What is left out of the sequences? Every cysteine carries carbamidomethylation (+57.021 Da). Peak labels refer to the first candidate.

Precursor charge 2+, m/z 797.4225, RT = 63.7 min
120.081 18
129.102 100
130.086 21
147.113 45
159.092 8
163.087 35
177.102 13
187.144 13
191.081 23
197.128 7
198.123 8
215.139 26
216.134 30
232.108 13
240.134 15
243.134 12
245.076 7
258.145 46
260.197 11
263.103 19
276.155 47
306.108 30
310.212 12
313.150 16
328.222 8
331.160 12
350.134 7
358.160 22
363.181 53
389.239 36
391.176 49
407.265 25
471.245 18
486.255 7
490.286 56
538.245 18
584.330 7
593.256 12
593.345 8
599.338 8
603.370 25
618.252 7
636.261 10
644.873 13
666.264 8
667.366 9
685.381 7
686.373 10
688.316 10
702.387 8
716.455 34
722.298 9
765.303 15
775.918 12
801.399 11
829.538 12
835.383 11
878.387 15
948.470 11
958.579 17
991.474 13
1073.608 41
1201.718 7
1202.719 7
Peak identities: [(147.113, "y1+ +K"), (276.155, "y2+ +E"), (389.239, "y3+ +L"), (490.286, "y4+ +T"), (603.370, "y5+ +L"), (716.455, "y6+ +L"), (829.538, "y7+ +I"), (958.579, "y8+ +E"), (1073.608, "y9+ +D"), (644.873, "y11++ +SK"), (702.387, "y12++ +D"), (191.081, "b1+ +(carb)-F"), (306.108, "b2+ +D"), (636.261, "b5+ +SKD"), (765.303, "b6+ +E"), (878.387, "b7+ +I"), (991.474, "b8+ +L"), (129.102, "y1-H2O+"), (130.086, "y1-NH3+"), (258.145, "y2-H2O+"), (618.252, "b5-H2O+"), (163.087, "a1+"), (187.144, "internal-LT-CO"), (197.128, "internal-LT-H2O"), (198.123, "internal-SK-H2O"), (215.139, "internal-LT"), (216.134, "internal-SK"), (243.134, "internal-EI"), (245.076, "internal-DE"), (310.212, "internal-LLT-H2O"), (313.150, "internal-DSK-H2O"), (328.222, "internal-LLT"), (331.160, "internal-DSK"), (358.160, "internal-DEI"), (471.245, "internal-DEIL"), (486.255, "internal-KDEI"), (120.081, "F immonium")]
Possible identities:
* (carb)-FDSKDEILLTLEK (99%)
Modified residues: carbamylation on the N-terminus
Monoisotopic mass: 1592.8298 Da
Precursor mass error: +0.4 ppm
Explained intensity: 70%
Source protein: Mitochondrial-processing peptidase subunit alpha (PMPCA, Q10713)
Residues: 123-135
Protein's organism: Homo sapiens
Observed mass: 1592.830 Da

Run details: Sample source (organism): Homo sapiens. Conditions of this sample: clinical group: histologically normal; time: adult; material: monocytes; extract: basic reversed-phase peptide fractionation; method: basic reversed-phase fractionation, LTQ Orbitrap Elite; fraction: 07. The digest was prepared with trypsin. Fragmentation by HCD.